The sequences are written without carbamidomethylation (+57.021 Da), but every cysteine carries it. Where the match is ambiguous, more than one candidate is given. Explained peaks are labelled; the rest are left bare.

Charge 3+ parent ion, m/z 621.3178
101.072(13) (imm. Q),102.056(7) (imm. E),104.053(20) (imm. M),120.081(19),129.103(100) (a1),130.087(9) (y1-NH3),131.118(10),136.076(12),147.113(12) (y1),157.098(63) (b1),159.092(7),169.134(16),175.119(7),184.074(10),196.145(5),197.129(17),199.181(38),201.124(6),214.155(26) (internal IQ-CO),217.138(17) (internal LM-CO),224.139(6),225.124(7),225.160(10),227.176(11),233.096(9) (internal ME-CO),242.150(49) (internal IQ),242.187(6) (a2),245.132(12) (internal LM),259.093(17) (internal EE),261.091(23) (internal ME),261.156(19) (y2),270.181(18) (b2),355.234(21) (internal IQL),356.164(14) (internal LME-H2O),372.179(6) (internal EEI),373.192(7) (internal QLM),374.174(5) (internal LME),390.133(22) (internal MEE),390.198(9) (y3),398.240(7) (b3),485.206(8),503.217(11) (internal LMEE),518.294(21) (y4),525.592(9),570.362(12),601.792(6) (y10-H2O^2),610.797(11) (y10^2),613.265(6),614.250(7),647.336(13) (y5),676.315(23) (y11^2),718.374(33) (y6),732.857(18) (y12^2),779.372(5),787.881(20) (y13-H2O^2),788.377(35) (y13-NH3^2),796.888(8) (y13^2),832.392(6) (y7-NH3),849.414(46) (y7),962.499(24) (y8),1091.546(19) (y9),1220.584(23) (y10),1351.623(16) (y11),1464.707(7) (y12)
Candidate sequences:
1. [+43.0058]-LIQLMEEIMAEKENK, 99%
Formula: C79H136N20O27S2
Monoisotopic mass: 1860.9325 Da
Cleavages seen: 14 of 14
Organism: Homo sapiens
Order not shown by the fragments: none

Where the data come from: The sample material stems from Homo sapiens. The digestion used trypsin. The technique used to fragment the peptides was HCD.